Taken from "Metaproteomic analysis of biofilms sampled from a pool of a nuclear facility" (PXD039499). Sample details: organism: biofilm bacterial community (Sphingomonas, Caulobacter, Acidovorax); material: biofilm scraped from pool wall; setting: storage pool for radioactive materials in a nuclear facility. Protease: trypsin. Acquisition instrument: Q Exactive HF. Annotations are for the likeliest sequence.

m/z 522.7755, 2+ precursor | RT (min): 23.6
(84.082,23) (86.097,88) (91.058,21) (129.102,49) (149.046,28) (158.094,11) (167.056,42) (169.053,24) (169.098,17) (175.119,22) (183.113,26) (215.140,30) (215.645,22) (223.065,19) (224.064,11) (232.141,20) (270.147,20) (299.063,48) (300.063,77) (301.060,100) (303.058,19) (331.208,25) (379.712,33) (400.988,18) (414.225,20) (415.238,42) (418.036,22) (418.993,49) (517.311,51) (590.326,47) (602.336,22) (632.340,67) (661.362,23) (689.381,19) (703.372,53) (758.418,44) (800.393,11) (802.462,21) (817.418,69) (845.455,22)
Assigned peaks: y8+ 817.418; y6+ 632.340; y7+ 703.372; y5+ 517.311; y3+ 331.208; y1+ 175.119; y2+ 232.141; y8-NH3+ 800.393; y1-NH3+ 158.094
Ranking: {"AGVNADSVVGR": "99%"}
Molecular formula: C42H73N15O16
Calculated mass: 1043.5360 Da
Precursor error: +0.5 ppm
Intensity explained: 24%
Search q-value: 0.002
Cleavage: one end was not made by the enzyme
Order not shown by the fragments: A1-V3, S7-V8